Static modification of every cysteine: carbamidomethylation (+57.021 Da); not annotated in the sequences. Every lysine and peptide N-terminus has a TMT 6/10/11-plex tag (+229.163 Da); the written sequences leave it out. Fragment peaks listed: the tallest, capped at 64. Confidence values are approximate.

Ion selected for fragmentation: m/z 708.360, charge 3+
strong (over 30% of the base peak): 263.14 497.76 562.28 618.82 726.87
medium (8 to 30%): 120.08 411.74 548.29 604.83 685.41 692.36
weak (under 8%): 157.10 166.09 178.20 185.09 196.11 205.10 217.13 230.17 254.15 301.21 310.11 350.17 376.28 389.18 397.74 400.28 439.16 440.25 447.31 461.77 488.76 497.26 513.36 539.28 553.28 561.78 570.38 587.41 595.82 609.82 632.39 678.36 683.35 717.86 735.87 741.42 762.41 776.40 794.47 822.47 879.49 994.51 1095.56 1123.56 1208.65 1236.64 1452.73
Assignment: AVIGDHGDEIFSVFGSPF (firm, 99%)
Intensity explained: 82%; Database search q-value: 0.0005; Stretches of unproven order: V13-G15
Annotated peaks: 120.08 is F immonium, 157.10 is int. SP-CO, 166.09 is y1, 185.09 is int. SP, 205.10 is int. FG, 230.17 is whole tag, 263.14 is y2, 301.21 is b1, 310.11 is int. GDH, 350.17 is y3, 389.18 is y4-H2O, 400.28 is b2, 411.74 is b6++, 439.16 is int. HGDE, 440.25 is b7++, 488.76 is b8-H2O++, 497.76 is b8++, 513.36 is b3, 553.28 is b9-H2O++, 562.28 is b9++, 570.38 is b4, 609.82 is b10-H2O++, 618.82 is b10++, 683.35 is b11-H2O++, 685.41 is b5, 692.36 is b11++, 726.87 is b12-H2O++, 735.87 is b12++, 776.40 is b13-H2O++, 794.47 is a6, 822.47 is b6, 879.49 is b7, 994.51 is b8, 1095.56 is a9, 1123.56 is b9, 1208.65 is a10, 1236.64 is b10, 1452.73 is b12-H2O

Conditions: Organism: Mus musculus. Sample details: run type: fraction series; material: liver; genotype: Hlcs floxed; time: 24 h fasted; tmt mix: eGFP-injected control and iCre-injected Hlcs liver knockout; fraction: 6. The protease used was trypsin. MS instrument: Orbitrap Fusion Lumos | fragmentation: HCD.